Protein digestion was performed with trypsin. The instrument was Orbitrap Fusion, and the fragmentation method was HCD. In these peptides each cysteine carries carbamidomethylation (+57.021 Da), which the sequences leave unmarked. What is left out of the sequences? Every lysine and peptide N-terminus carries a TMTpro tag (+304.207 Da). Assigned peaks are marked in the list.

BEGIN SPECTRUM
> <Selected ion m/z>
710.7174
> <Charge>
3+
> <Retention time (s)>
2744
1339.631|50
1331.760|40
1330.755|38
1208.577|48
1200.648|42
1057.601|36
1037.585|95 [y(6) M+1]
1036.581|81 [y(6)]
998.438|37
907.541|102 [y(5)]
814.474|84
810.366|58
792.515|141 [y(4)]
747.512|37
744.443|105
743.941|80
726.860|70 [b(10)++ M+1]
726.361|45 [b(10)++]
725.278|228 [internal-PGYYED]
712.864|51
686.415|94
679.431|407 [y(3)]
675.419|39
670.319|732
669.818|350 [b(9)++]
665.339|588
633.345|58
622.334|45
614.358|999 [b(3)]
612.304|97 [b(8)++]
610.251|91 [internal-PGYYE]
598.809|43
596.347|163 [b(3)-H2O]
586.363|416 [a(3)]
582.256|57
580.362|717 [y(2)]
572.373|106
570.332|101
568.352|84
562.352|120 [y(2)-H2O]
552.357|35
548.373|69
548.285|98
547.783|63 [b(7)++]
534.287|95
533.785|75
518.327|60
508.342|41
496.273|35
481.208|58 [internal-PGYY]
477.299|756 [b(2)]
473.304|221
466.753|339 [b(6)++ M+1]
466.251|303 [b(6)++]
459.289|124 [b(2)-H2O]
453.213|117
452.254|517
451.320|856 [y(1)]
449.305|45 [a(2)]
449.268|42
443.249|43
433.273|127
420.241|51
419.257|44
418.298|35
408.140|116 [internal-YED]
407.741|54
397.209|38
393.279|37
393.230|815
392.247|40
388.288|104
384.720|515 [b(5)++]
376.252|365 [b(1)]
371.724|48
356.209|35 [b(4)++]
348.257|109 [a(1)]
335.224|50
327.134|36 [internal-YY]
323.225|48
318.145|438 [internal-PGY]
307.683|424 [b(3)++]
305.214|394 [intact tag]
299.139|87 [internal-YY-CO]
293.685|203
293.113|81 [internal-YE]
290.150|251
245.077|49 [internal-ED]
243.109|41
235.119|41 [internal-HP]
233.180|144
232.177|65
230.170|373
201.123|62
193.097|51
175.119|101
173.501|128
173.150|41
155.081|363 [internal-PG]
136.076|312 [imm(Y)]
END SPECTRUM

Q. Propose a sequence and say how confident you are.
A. ATHPGYYEDLVEK - 0.99